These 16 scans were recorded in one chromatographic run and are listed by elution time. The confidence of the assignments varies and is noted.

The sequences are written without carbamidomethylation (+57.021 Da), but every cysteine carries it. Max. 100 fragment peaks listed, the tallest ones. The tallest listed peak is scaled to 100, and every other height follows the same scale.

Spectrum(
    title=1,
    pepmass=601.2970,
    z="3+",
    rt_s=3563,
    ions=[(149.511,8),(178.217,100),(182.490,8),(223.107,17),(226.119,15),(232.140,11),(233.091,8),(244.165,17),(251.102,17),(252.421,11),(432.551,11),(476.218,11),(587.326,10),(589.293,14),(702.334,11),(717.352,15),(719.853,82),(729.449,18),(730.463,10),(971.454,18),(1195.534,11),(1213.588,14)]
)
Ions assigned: [(244.17, "y2"), (971.45, "y8"), (1213.59, "y9"), (719.85, "y11 2+"), (251.10, "b2"), (589.29, "b5"), (233.09, "b2-H2O"), (223.11, "a2"), (226.12, "internal PQ")]
Likeliest peptide: YSIPQK[GG]TDSYFNPK
Match probability: 90%
Cleavage: one end was not made by the enzyme

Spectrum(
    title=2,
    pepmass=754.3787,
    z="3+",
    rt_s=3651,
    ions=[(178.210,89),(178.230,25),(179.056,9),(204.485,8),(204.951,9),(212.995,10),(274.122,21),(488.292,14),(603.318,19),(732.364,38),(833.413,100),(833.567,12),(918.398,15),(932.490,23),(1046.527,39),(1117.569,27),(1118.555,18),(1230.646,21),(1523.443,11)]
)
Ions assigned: [(488.29, "y3"), (603.32, "y4"), (732.36, "y5"), (833.41, "y6"), (932.49, "y7"), (1046.53, "y8"), (1117.57, "y9"), (1230.65, "y10"), (274.12, "b2"), (918.40, "b7")]
Likeliest peptide: LCGTDEK[GG]ILANVTEDAK[GG]R
Match probability: 90%

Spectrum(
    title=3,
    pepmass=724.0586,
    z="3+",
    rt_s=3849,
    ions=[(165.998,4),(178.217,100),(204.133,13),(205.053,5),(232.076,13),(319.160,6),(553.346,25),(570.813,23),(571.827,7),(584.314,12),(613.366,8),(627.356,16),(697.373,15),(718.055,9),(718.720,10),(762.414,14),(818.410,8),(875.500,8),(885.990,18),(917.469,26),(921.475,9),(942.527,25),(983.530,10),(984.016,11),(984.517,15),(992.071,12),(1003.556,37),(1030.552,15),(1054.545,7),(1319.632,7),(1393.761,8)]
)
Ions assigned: [(204.13, "y2"), (319.16, "y3"), (818.41, "y6"), (917.47, "y7"), (1030.55, "y8"), (584.31, "y9 2+"), (762.41, "b6"), (875.50, "b7"), (1003.56, "b8"), (570.81, "b9 2+"), (627.36, "b10 2+"), (984.02, "b15 2+"), (718.06, "precursor-H2O 3+"), (984.52, "b15 2+ M+1")]
Likeliest peptide: RITVEYLQHIVEQK[GG]N[Deamidated]GK
Match probability: 80%

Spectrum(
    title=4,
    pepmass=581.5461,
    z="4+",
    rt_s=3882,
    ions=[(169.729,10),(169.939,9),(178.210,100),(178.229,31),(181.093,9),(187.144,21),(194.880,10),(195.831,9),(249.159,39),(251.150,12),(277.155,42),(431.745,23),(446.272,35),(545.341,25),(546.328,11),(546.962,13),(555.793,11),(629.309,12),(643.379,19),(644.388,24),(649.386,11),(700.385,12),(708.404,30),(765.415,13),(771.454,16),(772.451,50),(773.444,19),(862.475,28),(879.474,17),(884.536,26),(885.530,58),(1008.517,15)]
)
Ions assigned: [(649.39, "y5"), (879.47, "y7"), (1008.52, "y8"), (251.15, "b2")]
Likeliest peptide: LHNTYVGASEK[GG]ETELEFLK with an M+1 precursor
Match probability: 90%

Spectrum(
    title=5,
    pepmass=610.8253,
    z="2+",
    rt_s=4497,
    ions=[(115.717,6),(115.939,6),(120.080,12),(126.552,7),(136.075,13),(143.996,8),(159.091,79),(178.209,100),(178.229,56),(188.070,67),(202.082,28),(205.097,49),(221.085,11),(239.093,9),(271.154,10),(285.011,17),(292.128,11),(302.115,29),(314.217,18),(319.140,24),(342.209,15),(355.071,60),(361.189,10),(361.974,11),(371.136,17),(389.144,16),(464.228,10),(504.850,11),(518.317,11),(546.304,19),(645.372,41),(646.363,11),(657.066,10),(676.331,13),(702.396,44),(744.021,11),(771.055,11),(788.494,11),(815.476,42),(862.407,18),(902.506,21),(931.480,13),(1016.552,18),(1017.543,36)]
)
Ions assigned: [(205.10, "y1"), (319.14, "y2"), (342.21, "b2"), (546.30, "b4"), (645.37, "b5"), (702.40, "b6"), (815.48, "b7"), (902.51, "b8"), (1016.55, "b9"), (302.12, "y2-NH3"), (389.14, "y3-NH3"), (862.41, "y8-NH3"), (314.22, "a2"), (202.08, "internal SN"), (361.19, "internal GFVG"), (120.08, "imm F"), (159.09, "imm W")]
Likeliest peptide: K[GG]VGFVGISNW
Match probability: 99%
Cleavage: one end was not made by the enzyme

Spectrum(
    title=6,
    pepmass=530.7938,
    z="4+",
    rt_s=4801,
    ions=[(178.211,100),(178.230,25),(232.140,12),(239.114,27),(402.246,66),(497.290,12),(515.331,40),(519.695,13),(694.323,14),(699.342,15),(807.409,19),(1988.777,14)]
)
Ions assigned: [(232.14, "y2"), (402.25, "y4"), (515.33, "y5"), (694.32, "b6"), (807.41, "b7")]
Likeliest peptide: KFMGTELN[Deamidated]GK[GG]TLGILGLGR
Match probability: 90%

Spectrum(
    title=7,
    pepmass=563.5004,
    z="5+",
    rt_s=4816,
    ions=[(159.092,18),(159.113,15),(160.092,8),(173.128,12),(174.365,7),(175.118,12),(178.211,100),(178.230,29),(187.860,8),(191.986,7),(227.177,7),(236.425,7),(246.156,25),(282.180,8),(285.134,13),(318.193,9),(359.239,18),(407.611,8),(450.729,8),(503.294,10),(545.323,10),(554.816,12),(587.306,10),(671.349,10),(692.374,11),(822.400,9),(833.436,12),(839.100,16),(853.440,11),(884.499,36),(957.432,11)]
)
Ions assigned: [(175.12, "y1"), (246.16, "y2"), (359.24, "y3"), (545.32, "y4"), (884.50, "y7"), (692.37, "y11 2+"), (671.35, "y15 3+"), (282.18, "b3-H2O"), (173.13, "a2"), (503.29, "internal FLK[GG]"), (159.09, "imm W")]
Likeliest peptide: LSVFLK[GG]K[GG]QEESQFHPLEWLAR
Match probability: 35%

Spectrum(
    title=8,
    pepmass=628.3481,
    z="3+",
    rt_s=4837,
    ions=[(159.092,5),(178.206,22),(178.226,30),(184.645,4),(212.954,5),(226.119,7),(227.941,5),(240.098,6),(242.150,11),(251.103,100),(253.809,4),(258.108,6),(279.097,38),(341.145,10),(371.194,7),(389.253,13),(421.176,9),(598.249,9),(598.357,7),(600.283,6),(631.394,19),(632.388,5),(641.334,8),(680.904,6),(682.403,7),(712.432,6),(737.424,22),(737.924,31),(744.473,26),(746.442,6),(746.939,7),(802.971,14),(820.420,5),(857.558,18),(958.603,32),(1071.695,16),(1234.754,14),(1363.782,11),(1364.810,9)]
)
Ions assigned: [(389.25, "y2"), (631.39, "y3"), (744.47, "y4"), (857.56, "y5"), (958.60, "y6"), (1071.70, "y7"), (1234.75, "y8"), (1363.78, "y9"), (682.40, "y9 2+"), (746.44, "y10 2+"), (802.97, "y11 2+"), (279.10, "b2"), (737.42, "y10-H2O 2+"), (737.92, "y10-NH3 2+"), (251.10, "a2"), (240.10, "internal QE-H2O"), (242.15, "internal IQ"), (258.11, "internal QE"), (371.19, "internal IQE"), (746.94, "y10 2+ M+1")]
Likeliest peptide: DYIQEYLTLLK[GG]K[GG]K
Match probability: 75%
Next best: DYIQEYLTLLK[GG]KK[GG], 5%

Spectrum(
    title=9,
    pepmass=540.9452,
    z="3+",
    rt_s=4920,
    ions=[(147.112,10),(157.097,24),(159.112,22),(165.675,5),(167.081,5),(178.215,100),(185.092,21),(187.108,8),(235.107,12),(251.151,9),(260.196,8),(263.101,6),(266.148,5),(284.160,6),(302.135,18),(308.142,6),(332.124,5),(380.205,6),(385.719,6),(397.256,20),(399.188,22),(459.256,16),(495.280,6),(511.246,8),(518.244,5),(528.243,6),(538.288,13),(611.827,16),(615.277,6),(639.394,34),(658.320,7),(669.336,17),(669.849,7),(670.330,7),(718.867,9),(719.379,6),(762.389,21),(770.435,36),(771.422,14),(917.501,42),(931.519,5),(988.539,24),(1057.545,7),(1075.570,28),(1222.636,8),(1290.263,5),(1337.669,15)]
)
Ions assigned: [(147.11, "y1"), (260.20, "y2"), (397.26, "y3"), (639.39, "y4"), (770.44, "y5"), (385.72, "y5 2+"), (917.50, "y6"), (459.26, "y6 2+"), (988.54, "y7"), (1075.57, "y8"), (538.29, "y8 2+"), (1222.64, "y9"), (611.83, "y9 2+"), (1337.67, "y10"), (669.34, "y10 2+"), (718.87, "y11 2+"), (762.39, "y12 2+"), (185.09, "b2"), (284.16, "b3"), (399.19, "b4"), (167.08, "b2-H2O"), (266.15, "b3-H2O"), (528.24, "b5-H2O"), (615.28, "b6-H2O"), (157.10, "a2"), (159.11, "internal SV-CO"), (187.11, "internal SV"), (235.11, "internal FS"), (251.15, "internal HL"), (263.10, "internal DF"), (302.14, "internal SVD"), (380.21, "internal K[GG]H"), (511.25, "internal MK[GG]H")]
Likeliest peptide: PSVDFSAFMK[GG]HLK
Match probability: 99%
Cleavage: one end was not made by the enzyme

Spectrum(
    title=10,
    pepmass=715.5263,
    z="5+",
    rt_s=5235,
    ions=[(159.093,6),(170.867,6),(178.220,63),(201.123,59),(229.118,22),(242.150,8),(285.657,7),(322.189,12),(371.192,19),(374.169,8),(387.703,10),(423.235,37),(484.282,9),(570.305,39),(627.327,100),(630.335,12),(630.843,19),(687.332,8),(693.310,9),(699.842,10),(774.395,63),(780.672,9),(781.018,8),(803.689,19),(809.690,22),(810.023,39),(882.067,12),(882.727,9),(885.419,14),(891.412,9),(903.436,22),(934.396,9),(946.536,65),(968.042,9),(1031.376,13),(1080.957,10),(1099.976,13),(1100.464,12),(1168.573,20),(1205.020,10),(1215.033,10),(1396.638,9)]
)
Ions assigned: [(322.19, "y2"), (423.24, "y3"), (570.31, "y4"), (285.66, "y4 2+"), (627.33, "y5"), (774.40, "y6"), (387.70, "y6 2+"), (903.44, "y7"), (229.12, "b2"), (693.31, "b20 3+"), (780.67, "b22 3+"), (809.69, "b23 3+"), (885.42, "y7-H2O"), (1080.96, "y21-NH3 2+"), (374.17, "b3-H2O"), (1205.02, "b23-H2O 2+"), (201.12, "a2"), (810.02, "b23 3+ M+1")]
Likeliest peptide: DIYDK[GG]YGKEGLN[Deamidated]GGGGGGSHFDSPFEFGFTFR
Match probability: 85%

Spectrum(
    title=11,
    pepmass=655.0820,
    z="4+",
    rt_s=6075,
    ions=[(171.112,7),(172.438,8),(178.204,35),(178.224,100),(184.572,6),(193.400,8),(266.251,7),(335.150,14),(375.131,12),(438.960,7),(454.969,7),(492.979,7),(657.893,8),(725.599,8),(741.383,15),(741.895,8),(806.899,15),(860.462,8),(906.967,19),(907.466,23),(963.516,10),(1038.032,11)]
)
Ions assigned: [(335.15, "y2"), (860.46, "y7"), (741.38, "y12 2+"), (806.90, "y13 2+"), (906.97, "y15 2+"), (963.52, "y16 2+"), (171.11, "b2"), (375.13, "internal MDQ"), (907.47, "y15 2+ M+1")]
Likeliest peptide: GIMDQFISLMGQK[GG]GHALLIDCR
Match probability: 90%
Cleavage: one end was not made by the enzyme

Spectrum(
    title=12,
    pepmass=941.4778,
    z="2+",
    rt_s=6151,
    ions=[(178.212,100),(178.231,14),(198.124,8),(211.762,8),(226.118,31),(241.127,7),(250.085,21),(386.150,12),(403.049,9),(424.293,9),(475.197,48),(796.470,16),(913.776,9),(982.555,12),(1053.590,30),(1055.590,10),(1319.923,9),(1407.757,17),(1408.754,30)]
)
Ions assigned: [(250.09, "y2"), (475.20, "y4"), (796.47, "b7"), (982.56, "b8"), (1053.59, "b9"), (1407.76, "b12"), (386.15, "internal PQC")]
Likeliest peptide: SLLVVHFWAPWAPQCA
Match probability: 90%
Cleavage: one end was not made by the enzyme

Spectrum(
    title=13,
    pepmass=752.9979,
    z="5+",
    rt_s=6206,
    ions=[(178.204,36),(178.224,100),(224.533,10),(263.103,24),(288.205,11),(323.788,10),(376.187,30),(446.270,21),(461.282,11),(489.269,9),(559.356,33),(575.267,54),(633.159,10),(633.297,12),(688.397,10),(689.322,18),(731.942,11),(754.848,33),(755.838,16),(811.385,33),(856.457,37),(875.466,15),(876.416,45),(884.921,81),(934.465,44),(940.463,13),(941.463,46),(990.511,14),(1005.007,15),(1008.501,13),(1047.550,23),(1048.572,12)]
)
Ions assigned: [(288.21, "y2"), (446.27, "y4"), (559.36, "y5"), (688.40, "y6"), (856.46, "y14 2+"), (934.47, "b8"), (1047.55, "b9"), (376.19, "internal FLD"), (489.27, "internal FLDI")]
Likeliest peptide: VPQFSFLDIFPK[GG]VTCRPPK[GG]EVIDMELSALR
Match probability: 30%

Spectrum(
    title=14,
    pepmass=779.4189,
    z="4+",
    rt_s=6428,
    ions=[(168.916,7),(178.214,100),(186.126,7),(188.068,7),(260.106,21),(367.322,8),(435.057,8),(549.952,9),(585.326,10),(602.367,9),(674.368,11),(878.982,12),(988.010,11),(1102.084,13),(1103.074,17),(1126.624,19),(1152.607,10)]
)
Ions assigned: [(602.37, "y11 2+"), (878.98, "y15 2+"), (1102.08, "y19 2+"), (1152.61, "y20 2+"), (260.11, "b3")]
Likeliest peptide: GMAAPIIGVTPMFAVCFFGFGLGKKLQQK with an M+1 precursor
Match probability: 60%

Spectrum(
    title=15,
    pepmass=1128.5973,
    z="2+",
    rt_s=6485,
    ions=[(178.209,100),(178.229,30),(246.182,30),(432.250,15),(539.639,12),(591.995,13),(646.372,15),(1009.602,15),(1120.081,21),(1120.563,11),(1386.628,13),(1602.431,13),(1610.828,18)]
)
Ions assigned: [(246.18, "y2"), (432.25, "y4"), (646.37, "y6"), (1009.60, "y9"), (1610.83, "b13"), (1120.08, "precursor-NH3 2+")]
Likeliest peptide: TADNFN[Deamidated]DILK[GG]HLLTLADVK
Match probability: 30%
Next best: TADN[Deamidated]FNDILK[GG]HLLTLADVK, 25%

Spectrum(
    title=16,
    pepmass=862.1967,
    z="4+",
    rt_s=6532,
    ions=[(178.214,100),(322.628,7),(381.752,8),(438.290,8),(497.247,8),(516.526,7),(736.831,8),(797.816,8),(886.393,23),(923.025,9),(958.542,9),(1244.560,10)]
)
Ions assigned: [(886.39, "y8"), (1244.56, "y11"), (923.03, "b16 2+"), (958.54, "b17 2+")]
Likeliest peptide: KLLDFLLQPPHLQAMVAWVTQEPPDSGEER with an M+1 precursor
Match probability: 60%

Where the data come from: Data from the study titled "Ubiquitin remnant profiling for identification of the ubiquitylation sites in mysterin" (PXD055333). The sample under study is from Homo sapiens. Sample conditions: strain: HEK293T; material: cells; genotype: mysterin RING finger and RZ finger mutant (H4014N/H4509A) overexpression; extract: K-ε-GG ubiquitin remnant peptide enrichment. The digest was prepared with trypsin. Mass spectrometer Orbitrap Fusion Lumos, fragmentation HCD.